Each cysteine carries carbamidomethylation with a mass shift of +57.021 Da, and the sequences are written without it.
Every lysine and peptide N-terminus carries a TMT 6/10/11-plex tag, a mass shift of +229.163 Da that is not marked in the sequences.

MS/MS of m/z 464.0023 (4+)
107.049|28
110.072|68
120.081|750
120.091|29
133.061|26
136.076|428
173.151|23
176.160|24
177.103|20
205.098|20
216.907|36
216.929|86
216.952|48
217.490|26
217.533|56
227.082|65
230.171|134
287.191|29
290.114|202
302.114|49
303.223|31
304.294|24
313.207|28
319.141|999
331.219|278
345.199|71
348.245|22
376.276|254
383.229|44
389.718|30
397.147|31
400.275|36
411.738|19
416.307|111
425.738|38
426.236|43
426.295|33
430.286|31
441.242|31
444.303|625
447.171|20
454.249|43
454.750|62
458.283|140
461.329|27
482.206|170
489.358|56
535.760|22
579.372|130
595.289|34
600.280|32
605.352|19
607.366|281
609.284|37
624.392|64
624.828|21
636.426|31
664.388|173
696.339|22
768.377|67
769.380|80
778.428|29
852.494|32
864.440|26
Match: DLFSDGHSEFLK (prob. 99%)
Elemental formula: C79[13C]8H131N17[15N]2O25
Precursor error: +1.5 ppm
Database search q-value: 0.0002
Protein's organism: Rattus norvegicus
Neutral mass: 1851.980 Da
Order not shown by the fragments: S4-G6, S8-E9
Identified fragments: 120.081 -> Imm-F, 376.276 -> y1, 458.283 -> b2, 230.171 -> tag ion, 345.199 -> b1, 110.072 -> Imm-H, 489.358 -> y2, 609.284 -> b9 2+, 852.494 -> y5, 600.280 -> b9-H2O 2+, 397.147 -> internal-SDGH, 430.286 -> a2, 636.426 -> y3, 864.440 -> b6, 535.760 -> b8-H2O 2+, 624.828 -> y9 2+, 605.352 -> b3

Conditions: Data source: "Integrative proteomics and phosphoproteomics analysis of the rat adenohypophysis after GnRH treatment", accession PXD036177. The biological material was derived from Rattus norvegicus. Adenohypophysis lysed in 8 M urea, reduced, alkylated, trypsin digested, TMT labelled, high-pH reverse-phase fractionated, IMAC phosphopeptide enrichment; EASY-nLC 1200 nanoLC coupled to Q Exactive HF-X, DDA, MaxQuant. Sample details: material: adenohypophysis; multiplexed conditions: negative control and GnRH (gonadorelin) treated. Peptides were generated by digestion with trypsin. Tandem mass spectra were obtained by HCD.